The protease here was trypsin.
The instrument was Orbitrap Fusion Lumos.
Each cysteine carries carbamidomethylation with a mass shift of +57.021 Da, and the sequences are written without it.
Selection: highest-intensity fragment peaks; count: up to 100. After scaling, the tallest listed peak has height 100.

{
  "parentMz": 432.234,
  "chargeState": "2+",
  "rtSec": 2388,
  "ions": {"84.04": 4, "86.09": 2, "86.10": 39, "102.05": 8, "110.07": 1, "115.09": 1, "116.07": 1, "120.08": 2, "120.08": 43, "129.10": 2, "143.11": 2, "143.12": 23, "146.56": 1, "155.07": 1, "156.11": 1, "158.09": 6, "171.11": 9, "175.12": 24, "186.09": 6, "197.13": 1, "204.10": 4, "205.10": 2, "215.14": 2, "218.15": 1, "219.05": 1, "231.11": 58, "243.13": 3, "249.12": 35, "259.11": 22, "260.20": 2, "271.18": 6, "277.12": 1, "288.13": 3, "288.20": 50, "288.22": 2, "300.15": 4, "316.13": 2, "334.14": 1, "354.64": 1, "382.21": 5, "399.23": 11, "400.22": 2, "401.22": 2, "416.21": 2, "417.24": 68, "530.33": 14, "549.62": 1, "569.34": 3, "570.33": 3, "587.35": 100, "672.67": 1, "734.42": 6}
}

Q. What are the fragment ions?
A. 175.12 (y1 +R), 288.20 (y2 +L), 417.24 (y3 +E), 530.33 (y4 +L), 587.35 (y5 +G), 734.42 (y6 +F), 277.12 (b2 +EF), 334.14 (b3 +G), 158.09 (y1-NH3), 271.18 (y2-NH3), 399.23 (y3-H2O), 400.22 (y3-NH3), 569.34 (y5-H2O), 570.33 (y5-NH3), 259.11 (b2-H2O), 316.13 (b3-H2O), 102.05 (a1), 249.12 (a2), 143.12 (internal GL-CO), 171.11 (internal GL), 205.10 (internal FG), 215.14 (internal LE-CO), 243.13 (internal LE), 300.15 (internal GLE), 84.04 (E-H2O immonium), 86.10 (L/I immonium), 120.08 (F immonium)

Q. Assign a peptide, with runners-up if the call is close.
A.
* EFGLELR | very strong, 99%

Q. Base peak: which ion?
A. m/z 587.35: y5, the last 5 residues (GLELR), charge 1+.

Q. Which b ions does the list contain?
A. b2 and b3.